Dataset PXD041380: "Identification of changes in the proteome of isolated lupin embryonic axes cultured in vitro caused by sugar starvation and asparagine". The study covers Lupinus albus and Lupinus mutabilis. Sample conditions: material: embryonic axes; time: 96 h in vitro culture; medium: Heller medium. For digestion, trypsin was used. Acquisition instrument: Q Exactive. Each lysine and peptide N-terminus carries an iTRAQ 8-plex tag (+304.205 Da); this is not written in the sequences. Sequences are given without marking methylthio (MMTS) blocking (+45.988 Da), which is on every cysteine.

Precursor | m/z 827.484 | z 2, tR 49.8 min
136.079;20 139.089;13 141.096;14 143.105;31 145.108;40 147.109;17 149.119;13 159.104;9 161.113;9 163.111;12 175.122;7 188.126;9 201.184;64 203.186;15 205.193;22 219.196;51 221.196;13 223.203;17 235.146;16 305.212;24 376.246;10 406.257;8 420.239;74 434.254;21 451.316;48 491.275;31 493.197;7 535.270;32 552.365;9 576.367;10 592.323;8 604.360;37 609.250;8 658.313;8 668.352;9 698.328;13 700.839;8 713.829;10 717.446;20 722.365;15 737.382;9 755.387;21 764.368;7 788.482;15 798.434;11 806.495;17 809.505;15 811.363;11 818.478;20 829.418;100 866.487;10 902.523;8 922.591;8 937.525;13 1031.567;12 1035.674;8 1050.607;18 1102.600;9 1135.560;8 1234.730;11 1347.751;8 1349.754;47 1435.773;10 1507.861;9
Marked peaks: {"305.212": "whole tag", "420.239": "b1", "451.316": "y1", "491.275": "b2", "552.365": "y2", "576.367": "a3", "604.360": "b3", "717.446": "b4", "788.482": "b5", "818.478": "precursor-H2O^2", "866.487": "y5", "902.523": "b6", "937.525": "y6", "1031.567": "b7", "1050.607": "y7", "1102.600": "b8", "1234.730": "y9"}
Best match: DAILANEATK
ID confidence: 99%
Modifications: only the fixed ones; Theoretical neutral mass: 1652.9559 Da; Explained intensity: 31%; Cleavages seen: 9 of 9; Precursor neutral mass: 1652.953 Da